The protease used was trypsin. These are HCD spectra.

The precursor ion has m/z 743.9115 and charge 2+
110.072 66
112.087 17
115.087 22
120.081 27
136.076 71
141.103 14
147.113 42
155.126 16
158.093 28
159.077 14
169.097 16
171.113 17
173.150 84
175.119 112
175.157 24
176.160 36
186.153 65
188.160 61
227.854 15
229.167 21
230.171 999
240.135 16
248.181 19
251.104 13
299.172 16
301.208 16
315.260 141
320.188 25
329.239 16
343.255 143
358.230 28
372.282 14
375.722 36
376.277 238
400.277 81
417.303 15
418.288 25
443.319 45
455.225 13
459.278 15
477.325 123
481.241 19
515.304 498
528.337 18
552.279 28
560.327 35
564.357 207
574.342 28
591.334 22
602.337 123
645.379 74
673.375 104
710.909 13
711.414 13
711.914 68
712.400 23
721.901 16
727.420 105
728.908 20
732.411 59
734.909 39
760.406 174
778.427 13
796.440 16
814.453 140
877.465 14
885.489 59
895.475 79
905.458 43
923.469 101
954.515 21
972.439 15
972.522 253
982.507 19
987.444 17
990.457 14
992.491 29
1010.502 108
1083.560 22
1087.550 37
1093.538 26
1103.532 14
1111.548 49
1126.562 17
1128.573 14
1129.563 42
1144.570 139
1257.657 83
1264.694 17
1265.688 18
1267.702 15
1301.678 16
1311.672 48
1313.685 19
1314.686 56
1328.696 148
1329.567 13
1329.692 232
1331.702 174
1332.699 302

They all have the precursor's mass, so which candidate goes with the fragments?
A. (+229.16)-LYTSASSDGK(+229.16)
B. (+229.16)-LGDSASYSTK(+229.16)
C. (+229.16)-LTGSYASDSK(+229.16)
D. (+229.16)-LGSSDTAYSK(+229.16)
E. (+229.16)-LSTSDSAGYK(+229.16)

Option B. b and y ions matched to peaks: 4 for A, 18 for B, 4 for C, 7 for D and 4 for E.

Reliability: 99%
Assigned peaks:
- 136.076: imm Y
- 159.077: int(SA)
- 230.171: cleaved tag
- 251.104: int(SY)
- 315.260: a1
- 343.255: b1
- 372.282: a2
- 376.277: y1
- 400.277: b2
- 477.325: y2
- 515.304: b3
- 564.357: y3
- 574.342: a4
- 602.337: b4
- 645.379: a5
- 673.375: b5
- 727.420: y4
- 732.411: a6
- 734.909: precursor-H2O 2+
- 760.406: b6
- 796.440: y5-H2O
- 814.453: y5
- 885.489: y6
- 895.475: a7
- 905.458: b7-H2O
- 923.469: b7
- 954.515: y7-H2O
- 972.522: y7
- 982.507: a8
- 992.491: b8-H2O
- 1010.502: b8
- 1083.560: a9
- 1087.550: y8
- 1093.538: b9-H2O
- 1111.548: b9
- 1126.562: y9-H2O
- 1144.570: y9